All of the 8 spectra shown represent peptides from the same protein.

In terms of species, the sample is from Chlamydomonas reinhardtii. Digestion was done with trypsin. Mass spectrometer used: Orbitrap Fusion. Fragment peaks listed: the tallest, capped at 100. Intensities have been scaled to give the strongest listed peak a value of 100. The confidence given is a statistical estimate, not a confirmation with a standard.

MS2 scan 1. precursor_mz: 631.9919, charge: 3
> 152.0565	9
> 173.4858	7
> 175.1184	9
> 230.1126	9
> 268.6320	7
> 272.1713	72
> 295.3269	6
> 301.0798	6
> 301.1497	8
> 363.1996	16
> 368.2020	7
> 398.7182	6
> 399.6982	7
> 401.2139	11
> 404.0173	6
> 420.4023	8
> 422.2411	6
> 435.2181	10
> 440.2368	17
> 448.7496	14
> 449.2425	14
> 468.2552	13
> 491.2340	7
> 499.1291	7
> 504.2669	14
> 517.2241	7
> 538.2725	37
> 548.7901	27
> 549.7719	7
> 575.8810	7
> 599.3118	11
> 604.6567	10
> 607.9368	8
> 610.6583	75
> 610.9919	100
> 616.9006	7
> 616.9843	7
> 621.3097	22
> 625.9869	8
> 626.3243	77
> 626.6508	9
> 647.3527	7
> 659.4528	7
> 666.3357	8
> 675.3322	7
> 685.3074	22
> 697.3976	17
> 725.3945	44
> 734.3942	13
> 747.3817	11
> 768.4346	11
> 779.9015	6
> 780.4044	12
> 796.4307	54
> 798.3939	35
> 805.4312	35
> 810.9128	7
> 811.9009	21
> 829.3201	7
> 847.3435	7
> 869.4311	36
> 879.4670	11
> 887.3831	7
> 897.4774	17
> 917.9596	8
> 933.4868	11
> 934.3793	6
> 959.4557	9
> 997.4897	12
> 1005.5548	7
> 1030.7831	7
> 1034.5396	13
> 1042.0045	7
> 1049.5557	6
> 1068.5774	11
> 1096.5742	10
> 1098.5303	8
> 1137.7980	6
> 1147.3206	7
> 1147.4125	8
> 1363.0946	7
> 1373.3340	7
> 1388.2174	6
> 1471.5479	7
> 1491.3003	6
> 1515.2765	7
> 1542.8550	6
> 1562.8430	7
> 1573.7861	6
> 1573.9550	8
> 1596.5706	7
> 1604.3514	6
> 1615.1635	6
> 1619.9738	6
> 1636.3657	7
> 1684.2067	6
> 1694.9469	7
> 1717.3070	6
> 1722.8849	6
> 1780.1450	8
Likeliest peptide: RPVDSAVATQALM[Oxidation]HEPR [almost certain, 99%]
Marked peaks:
parent-CH4SO+++ isotope 610.9919
b6 626.3243
parent-CH4SO+++ 610.6583
y2 272.1713
b8 796.4307
b7 725.3945
y4 538.2725
y7 869.4311
y7-CH4SO 805.4312
y6 798.3939
b11++ 548.7901
y5 685.3074
y5-CH4SO 621.3097
b15++ 811.9009
b9 897.4774
b9-H2O++ 440.2368
a7 697.3976
b7++ 363.1996
b10-H2O++ 504.2669
b9++ 449.2425
y9-CH4SO 1034.5396
b4 468.2552
y6-CH4SO 734.3942
y8 997.4897
a8 768.4346
b14++ 747.3817
y8-CH4SO 933.4868
a11 1068.5774
y3 401.2139
b9-H2O 879.4670
b11 1096.5742
y7++ 435.2181
y1 175.1184
internal TQ 230.1126
internal ATQ 301.1497
parent-H2O+++ 625.9869
y9 1098.5303
y6++ 399.6982
y9++ 549.7719
b8++ 398.7182

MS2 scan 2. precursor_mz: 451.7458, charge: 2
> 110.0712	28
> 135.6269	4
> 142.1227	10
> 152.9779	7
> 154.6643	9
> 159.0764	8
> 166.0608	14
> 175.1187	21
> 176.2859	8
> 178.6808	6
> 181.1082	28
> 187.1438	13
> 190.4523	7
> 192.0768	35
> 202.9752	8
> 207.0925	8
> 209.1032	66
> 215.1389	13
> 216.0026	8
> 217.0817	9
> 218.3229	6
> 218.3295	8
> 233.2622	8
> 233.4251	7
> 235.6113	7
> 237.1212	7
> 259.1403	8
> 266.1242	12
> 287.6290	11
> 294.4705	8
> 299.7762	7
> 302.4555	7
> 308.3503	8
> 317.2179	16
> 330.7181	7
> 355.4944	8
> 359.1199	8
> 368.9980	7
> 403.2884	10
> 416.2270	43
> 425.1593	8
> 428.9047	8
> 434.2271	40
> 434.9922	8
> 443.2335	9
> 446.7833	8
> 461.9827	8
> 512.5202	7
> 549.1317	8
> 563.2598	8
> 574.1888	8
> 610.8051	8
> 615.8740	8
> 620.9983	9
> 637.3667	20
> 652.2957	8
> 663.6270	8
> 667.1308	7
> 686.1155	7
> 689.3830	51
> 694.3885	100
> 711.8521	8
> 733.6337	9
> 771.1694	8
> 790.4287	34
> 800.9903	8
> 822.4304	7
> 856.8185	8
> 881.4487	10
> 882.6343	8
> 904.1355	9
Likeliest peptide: AHGFTLTR [highly likely, 95%]
Marked peaks:
y6 694.3885
b2 209.1032
y7++ 416.2270
immonium H 110.0712
a2 181.1082
y1 175.1187
y5 637.3667
b3 266.1242
parent-NH3++ 443.2335
y2-NH3 259.1403

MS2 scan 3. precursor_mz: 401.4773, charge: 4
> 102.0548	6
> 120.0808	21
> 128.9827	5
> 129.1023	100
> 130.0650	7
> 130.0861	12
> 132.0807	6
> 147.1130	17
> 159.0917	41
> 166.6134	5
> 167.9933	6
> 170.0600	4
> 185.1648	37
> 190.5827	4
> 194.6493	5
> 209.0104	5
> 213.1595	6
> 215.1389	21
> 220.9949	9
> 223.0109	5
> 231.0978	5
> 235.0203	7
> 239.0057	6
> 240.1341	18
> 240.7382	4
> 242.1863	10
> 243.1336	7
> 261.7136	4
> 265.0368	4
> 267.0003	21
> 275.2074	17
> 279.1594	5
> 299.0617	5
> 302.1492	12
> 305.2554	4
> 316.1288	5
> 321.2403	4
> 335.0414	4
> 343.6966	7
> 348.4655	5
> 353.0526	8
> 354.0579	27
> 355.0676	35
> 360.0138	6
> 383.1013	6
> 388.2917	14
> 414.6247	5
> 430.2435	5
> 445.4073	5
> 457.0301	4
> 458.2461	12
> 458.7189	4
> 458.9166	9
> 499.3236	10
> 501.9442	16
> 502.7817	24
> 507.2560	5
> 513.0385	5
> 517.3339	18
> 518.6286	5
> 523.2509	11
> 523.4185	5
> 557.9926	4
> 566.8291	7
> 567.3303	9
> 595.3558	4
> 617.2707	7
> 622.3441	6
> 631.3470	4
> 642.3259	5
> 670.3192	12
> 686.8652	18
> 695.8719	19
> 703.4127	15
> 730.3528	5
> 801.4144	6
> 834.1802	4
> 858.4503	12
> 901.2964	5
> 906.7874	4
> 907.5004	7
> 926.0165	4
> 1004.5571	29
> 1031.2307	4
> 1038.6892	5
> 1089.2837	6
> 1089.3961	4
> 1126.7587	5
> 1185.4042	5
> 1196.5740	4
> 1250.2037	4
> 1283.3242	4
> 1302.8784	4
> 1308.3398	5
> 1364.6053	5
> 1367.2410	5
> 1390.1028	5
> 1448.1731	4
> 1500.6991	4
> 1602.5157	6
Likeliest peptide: VLEEKPGFWELKK [almost certain, 99%]
Marked peaks:
y1-H2O 129.1023
immonium W 159.0917
a2 185.1648
y8 1004.5571
y8++ 502.7817
immonium F 120.0808
y11++ 695.8719
y4 517.3339
y11-H2O++ 686.8652
y1 147.1130
y2 275.2074
y12+++ 501.9442
y5 703.4127
y3 388.2917
internal PGF 302.1492
y1-NH3 130.0861
y4-H2O 499.3236
y9++ isotope 567.3303
y7 907.5004
y9++ 566.8291
internal PGFWE 617.2707
y5-NH3++ 343.6966
immonium E 102.0548
y10-H2O++ 622.3441
b2 213.1595
internal PGFWEL 730.3528
internal KPGF 430.2435
y3++ 194.6493
y10++ 631.3470

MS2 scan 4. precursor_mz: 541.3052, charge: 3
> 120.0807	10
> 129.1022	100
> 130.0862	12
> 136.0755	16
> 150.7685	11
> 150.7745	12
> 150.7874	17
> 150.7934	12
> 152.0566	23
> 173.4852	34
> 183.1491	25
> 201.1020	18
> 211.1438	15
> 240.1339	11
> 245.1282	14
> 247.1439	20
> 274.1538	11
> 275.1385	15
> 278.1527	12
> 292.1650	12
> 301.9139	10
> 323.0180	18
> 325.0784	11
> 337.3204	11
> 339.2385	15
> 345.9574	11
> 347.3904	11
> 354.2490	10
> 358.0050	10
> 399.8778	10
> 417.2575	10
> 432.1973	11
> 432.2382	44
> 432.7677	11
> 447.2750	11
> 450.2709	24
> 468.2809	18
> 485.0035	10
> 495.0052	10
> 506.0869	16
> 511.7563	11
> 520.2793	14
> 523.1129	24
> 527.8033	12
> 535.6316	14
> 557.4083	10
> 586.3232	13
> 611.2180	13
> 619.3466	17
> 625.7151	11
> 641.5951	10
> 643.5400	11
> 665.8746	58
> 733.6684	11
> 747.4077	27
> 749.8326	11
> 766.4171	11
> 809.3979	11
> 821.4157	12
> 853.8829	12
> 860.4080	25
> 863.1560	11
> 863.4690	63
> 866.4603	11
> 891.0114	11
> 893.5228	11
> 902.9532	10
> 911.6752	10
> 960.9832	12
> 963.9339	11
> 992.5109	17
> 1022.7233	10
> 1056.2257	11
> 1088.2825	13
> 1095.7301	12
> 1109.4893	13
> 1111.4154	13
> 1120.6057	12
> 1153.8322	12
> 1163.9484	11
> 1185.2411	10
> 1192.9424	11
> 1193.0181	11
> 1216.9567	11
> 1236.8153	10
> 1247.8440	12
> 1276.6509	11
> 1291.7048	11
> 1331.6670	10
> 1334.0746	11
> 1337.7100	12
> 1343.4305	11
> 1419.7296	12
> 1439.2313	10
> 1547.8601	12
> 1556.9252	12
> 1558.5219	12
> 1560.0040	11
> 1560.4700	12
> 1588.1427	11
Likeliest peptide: KYPIKEPFVELMK [almost certain, 99%]
Marked peaks:
y1-H2O 129.1022
y7 863.4690
y11++ 665.8746
y7++ 432.2382
y12++ 747.4077
internal PIKE 468.2809
y8 992.5109
y5 619.3466
immonium Y 136.0755
internal PIK 339.2385
b2-NH3 275.1385
parent-NH3+++ 535.6316
y4 520.2793
internal PFVEL 586.3232
y2 278.1527
y9 1120.6057
y1-NH3 130.0862
b2 292.1650
y6 766.4171
b2-H2O 274.1538
immonium F 120.0807

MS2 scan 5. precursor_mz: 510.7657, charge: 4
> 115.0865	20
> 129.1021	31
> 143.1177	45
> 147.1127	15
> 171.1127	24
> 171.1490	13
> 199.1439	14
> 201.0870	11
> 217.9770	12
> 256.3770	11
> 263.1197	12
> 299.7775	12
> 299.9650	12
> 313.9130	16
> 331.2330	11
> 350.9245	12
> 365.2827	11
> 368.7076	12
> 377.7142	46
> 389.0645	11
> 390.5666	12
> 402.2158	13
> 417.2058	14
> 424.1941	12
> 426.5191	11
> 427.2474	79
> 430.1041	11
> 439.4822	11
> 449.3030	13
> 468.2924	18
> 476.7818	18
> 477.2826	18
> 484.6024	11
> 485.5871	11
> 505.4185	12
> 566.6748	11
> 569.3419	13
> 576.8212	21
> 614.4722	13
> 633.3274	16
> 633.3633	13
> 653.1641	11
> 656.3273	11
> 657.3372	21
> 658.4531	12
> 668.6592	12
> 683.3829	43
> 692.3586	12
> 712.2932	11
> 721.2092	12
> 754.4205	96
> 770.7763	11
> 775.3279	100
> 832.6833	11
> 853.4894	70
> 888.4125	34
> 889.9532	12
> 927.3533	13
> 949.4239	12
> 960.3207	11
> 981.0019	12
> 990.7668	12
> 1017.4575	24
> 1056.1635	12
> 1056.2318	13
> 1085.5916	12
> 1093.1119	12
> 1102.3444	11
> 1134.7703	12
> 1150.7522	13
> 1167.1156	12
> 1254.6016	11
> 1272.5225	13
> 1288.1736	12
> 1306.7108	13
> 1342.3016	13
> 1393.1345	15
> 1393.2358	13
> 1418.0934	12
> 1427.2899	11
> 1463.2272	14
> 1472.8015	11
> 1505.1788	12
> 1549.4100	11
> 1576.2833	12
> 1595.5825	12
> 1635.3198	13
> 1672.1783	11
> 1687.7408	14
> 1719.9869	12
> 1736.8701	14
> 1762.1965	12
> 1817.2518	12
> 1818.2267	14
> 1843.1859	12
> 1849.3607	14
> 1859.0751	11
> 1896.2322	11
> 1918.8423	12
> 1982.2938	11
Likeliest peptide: AAMKEEDLEAVVANTHALK [almost certain, 99%]
Marked peaks:
b7 775.3279
y7 754.4205
y8++ 427.2474
y8 853.4894
y7++ 377.7142
y6 683.3829
b8 888.4125
y1-H2O 129.1021
b9 1017.4575
y11++ 576.8212
a2 115.0865
y9++ isotope 477.2826
y4 468.2924
y9++ 476.7818
y17+++ 633.3274
y1 147.1127
y5 569.3419
y12++ 633.3633
b4 402.2158
y7-H2O++ 368.7076
internal ANTH 424.1941
y3 331.2330

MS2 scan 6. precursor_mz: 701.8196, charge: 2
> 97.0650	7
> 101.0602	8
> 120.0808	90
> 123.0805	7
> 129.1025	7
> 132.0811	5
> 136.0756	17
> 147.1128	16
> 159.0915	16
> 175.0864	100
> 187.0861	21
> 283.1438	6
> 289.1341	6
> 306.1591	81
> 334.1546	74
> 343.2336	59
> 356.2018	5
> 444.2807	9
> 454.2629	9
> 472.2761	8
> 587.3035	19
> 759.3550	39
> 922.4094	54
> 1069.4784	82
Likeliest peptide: FWFYGDDEPVK [almost certain, 99%]
Marked peaks:
immonium F 120.0808
y9 1069.4784
a2 306.1591
b2 334.1546
y3 343.2336
y8 922.4094
y7 759.3550
y5 587.3035
immonium Y 136.0756
y1 147.1128
immonium W 159.0915
y4-H2O 454.2629
y4 472.2761
y1-H2O 129.1025

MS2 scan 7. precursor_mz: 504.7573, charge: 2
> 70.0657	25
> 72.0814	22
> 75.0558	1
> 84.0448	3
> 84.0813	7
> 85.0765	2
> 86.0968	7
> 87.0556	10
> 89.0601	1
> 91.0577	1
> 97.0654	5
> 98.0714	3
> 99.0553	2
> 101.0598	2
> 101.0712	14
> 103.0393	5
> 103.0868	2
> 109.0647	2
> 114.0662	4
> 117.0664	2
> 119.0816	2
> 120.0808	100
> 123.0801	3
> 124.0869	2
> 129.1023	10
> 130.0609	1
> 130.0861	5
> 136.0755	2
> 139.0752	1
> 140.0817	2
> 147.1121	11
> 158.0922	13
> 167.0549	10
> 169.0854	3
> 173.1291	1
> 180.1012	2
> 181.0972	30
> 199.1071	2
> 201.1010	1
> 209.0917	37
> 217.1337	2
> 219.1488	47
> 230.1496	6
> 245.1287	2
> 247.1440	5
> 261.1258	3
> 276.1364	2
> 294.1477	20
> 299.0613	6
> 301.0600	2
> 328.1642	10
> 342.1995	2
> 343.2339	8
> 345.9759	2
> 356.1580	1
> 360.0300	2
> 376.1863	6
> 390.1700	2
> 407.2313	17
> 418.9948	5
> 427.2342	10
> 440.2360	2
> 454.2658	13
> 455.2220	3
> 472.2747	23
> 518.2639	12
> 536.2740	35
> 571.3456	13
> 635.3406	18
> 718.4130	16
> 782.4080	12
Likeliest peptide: EPFVELM[Oxidation]K [almost certain, 99%]
Marked peaks:
immonium F 120.0808
internal FV-CO 219.1488
b2-H2O 209.0917
y4 536.2740
immonium P 70.0657
y4-CH4SO 472.2747
immonium V 72.0814
y2 294.1477
y5 635.3406
y3 407.2313
y6-CH4SO 718.4130
y5-CH4SO 571.3456
y4-H2O 518.2639
y6 782.4080
y1 147.1121
y1-H2O 129.1023
y3-CH4SO 343.2339
immonium L/I 86.0968
immonium K-NH3 84.0813
internal FVE 376.1863
y2-CH4SO 230.1496
internal FV 247.1440
y1-NH3 130.0861
b4-H2O 455.2220
immonium E-H2O 84.0448
internal LM[Oxidation] 261.1258
a2 199.1071
y7++ 440.2360
internal ELM[Oxidation] 390.1700
internal PF-CO 217.1337
y2-H2O 276.1364
internal PF 245.1287
internal VEL 342.1995
b3-H2O 356.1580

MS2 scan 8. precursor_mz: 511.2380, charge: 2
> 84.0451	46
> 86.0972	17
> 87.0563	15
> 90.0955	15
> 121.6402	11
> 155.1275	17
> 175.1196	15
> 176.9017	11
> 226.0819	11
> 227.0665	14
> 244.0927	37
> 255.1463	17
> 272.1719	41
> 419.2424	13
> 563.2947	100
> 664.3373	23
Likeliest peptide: ENNTGSFPR [almost certain, 99%]
Marked peaks:
y5 563.2947
immonium E-H2O 84.0451
y2 272.1719
b2 244.0927
y6 664.3373
y2-NH3 255.1463
immonium N 87.0563
y1 175.1196
b2-NH3 227.0665
y3 419.2424
b2-H2O 226.0819

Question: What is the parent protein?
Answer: Peptidase M16C associated domain-containing protein (CHLRE_01g020918v5, A0A2K3E651).

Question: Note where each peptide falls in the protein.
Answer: AHGFTLTR (91-98), KYPIKEPFVELMK (161-173), EPFVELMK (166-173), FWFYGDDEPVK (309-319), RPVDSAVATQALMHEPR (334-350), ENNTGSFPR (493-501), AAMKEEDLEAVVANTHALK (585-603), VLEEKPGFWELKK (1074-1086).

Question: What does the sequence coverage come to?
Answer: In residues: 90 of 1088, or 8%.